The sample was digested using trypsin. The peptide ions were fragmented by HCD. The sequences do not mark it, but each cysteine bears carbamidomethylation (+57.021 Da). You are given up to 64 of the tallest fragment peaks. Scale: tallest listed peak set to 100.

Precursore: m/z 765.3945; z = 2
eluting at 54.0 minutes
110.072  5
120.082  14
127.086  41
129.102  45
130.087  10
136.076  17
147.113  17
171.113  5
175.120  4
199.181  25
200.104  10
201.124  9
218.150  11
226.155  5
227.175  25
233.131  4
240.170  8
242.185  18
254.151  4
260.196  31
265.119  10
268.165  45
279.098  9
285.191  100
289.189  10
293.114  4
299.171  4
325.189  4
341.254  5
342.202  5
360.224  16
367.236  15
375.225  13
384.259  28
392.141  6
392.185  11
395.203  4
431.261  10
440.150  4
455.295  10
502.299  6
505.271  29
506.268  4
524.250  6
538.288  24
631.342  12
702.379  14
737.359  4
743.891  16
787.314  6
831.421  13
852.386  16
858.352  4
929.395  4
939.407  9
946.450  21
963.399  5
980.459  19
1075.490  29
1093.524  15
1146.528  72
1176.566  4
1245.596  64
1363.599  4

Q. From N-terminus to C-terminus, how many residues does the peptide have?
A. Its length is 15 residues.

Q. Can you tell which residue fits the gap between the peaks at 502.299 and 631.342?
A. The spacing comes out at 129.043. That corresponds to glutamate (E), residue mass 129.043.

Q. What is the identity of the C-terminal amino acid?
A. Lysine (K).

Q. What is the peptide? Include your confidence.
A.
1. (+43.01)-IKVAEDEAEAAAAAK [0.99]

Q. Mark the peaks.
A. {"a1": 129.102, "y1-NH3": 130.087, "y1": 147.113, "int(VA)": 171.113, "y2-NH3": 201.124, "y2": 218.150, "b2-NH3": 268.165, "b2": 285.191, "y3": 289.189, "y4": 360.224, "b3-NH3": 367.236, "b3": 384.259, "y5": 431.261, "b4": 455.295, "y6": 502.299, "y7": 631.342, "y8": 702.379, "y9": 831.421, "y10": 946.450, "y11": 1075.490, "y12": 1146.528, "y13": 1245.596}

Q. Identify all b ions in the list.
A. b2, b3 and b4.

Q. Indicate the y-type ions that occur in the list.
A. y1, y2, y3, y4, y5, y6, y7, y8, y9, y10, y11, y12 and y13.